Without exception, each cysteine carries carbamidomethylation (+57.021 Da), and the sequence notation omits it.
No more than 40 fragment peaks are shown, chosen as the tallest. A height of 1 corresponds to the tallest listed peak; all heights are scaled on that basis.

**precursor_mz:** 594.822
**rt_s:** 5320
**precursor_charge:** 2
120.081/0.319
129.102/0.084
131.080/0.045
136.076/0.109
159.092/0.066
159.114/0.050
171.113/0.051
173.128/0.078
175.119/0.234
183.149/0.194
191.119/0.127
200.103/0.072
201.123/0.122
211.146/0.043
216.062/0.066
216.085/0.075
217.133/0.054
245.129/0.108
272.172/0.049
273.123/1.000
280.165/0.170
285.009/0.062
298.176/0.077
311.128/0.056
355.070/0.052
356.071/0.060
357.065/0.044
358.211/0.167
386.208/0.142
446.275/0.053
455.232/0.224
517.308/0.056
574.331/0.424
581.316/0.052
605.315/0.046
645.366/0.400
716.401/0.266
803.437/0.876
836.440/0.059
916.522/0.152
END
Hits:
* [+27.9949]-FPISAAGAASLR, 85%
* something else, 15%
PTMs: formylation on the N-terminus
Formula: C53H85N15O16
Calculated monoisotopic mass: 1187.6299 Da
Intensity explained: 81%
Bond coverage: 8 of 11
Neutral mass: 1187.629 Da
Order not fixed by the main ion series: F1-P2, A9-L11
Peak annotations: b2 (273.123) | y9 (803.437) | y6 (574.331) | y7 (645.366) | F immonium (120.081) | y8 (716.401) | y1 (175.119) | b4-H2O (455.232) | internal-PI-CO (183.149) | internal-PIS-H2O (280.165) | a3 (358.211) | y10 (916.522) | b3 (386.208) | internal-IS (201.123) | a2 (245.129) | internal-IS-CO (173.128) | internal-PIS (298.176) | internal-AAG (200.103) | y5 (517.308) | y4 (446.275) | internal-PI (211.146)

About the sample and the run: Peptides were generated by digestion with trypsin. Acquisition instrument: Q Exactive HF.